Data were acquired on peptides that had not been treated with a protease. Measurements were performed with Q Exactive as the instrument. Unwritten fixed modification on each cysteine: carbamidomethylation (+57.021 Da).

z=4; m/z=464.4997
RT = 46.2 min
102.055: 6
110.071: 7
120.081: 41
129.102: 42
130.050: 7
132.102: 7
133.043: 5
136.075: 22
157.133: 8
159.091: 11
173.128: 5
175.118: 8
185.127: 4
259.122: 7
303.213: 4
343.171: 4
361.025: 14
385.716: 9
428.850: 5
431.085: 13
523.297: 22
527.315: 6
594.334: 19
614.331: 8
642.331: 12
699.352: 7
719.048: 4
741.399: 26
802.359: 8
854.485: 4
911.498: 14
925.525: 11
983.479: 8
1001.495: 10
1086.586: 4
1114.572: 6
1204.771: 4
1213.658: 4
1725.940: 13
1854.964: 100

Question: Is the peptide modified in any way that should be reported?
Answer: Reportable modification: yes; acetylation on the N-terminus.

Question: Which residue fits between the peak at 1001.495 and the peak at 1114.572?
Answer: The distance between the peaks is 113.077, which fits the residue mass of leucine or isoleucine (L/I), 113.084.

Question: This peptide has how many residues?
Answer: A total of 15 residues.

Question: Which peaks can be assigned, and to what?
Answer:
mz,ion
175.118,y1
303.213,y2
523.297,y4
594.334,y5
741.399,y6
854.485,y7
925.525,y8
527.315,y9^2
1213.658,y10
1725.940,y14
130.050,b1
343.171,b3
642.331,b5
802.359,b6
1001.495,b8
1114.572,b9
983.479,b8-H2O
102.055,a1
1086.586,a9
1854.964,precursor
157.133,int. AI-CO
185.127,int. AI
120.081,Imm-F
133.043,Imm-C(cam)
136.075,Imm-Y
159.091,Imm-W

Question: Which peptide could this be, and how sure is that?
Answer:
1. [+42.0106]-SGRLWCKAIFAGYKR (0.99)

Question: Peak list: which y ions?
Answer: y1, y2, y4, y5, y6, y7, y8, y9, y10 and y14.

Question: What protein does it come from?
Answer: Large ribosomal subunit protein eL33 (Rpl35a, O55142), residues 2 to 16.

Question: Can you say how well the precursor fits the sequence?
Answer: The theoretical value, m/z 464.5003, yields a relative error of -1.4 ppm.